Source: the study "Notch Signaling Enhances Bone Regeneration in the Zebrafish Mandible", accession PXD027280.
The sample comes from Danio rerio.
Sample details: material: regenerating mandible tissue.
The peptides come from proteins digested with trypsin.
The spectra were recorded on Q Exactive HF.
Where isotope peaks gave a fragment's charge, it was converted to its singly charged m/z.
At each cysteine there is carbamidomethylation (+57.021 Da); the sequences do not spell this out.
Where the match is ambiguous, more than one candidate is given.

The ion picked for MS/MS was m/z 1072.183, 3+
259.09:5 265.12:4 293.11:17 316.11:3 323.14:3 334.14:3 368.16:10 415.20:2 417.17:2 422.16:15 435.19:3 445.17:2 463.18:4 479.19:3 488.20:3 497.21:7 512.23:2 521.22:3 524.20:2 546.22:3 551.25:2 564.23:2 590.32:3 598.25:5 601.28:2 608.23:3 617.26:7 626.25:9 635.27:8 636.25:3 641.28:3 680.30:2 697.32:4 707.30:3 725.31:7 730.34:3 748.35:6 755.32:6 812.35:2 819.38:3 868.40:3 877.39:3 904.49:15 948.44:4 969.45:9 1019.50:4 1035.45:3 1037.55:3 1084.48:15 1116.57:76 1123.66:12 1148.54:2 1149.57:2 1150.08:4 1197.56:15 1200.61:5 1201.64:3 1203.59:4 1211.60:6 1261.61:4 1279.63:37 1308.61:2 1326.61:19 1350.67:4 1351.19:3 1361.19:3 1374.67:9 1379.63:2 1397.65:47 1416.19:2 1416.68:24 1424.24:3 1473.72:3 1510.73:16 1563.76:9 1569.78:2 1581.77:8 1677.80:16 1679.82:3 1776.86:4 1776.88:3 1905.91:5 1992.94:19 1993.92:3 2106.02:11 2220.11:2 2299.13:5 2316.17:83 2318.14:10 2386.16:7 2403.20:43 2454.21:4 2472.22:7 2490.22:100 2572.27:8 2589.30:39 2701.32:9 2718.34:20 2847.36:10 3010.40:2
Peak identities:
- EE internal, 259.09
- YE-CO internal, 265.12
- YE internal, 293.11
- b3+, 368.16
- YEE internal, 422.16
- b4-H2O+, 479.19
- b4+, 497.21
- y5+, 590.32
- a5+, 598.25
- b5-H2O+, 608.23
- b5+, 626.25
- a6+, 697.32
- b6-H2O+, 707.30
- b6+, 725.31
- b7+, 812.35
- y8+, 904.49
- y9+, 1019.50
- y10+, 1116.57
- y20-H2O++, 1149.57
- y20-NH3++, 1150.08
- y11-H2O+, 1261.61
- y11+, 1279.63
- y24-H2O++, 1350.67
- y12+, 1416.68
- y13+, 1563.76
- y14+, 1677.80
- y15+, 1776.86
- y16+, 1905.91
- y17+, 1992.94
- y18+, 2106.02
- y20-NH3+, 2299.13
- y20+, 2316.17
- y21-NH3+, 2386.16
- y21+, 2403.20
- y22-H2O+, 2472.22
- y22+, 2490.22
- y23-NH3+, 2572.27
- y23+, 2589.30
- y24-NH3+, 2701.32
- y24+, 2718.34
- y25+, 2847.36
Best match: GFYEEVSSPLLSEVNFHYPDNTVNSLTR
ID confidence: very high
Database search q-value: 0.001; Measured neutral mass: 3213.527 Da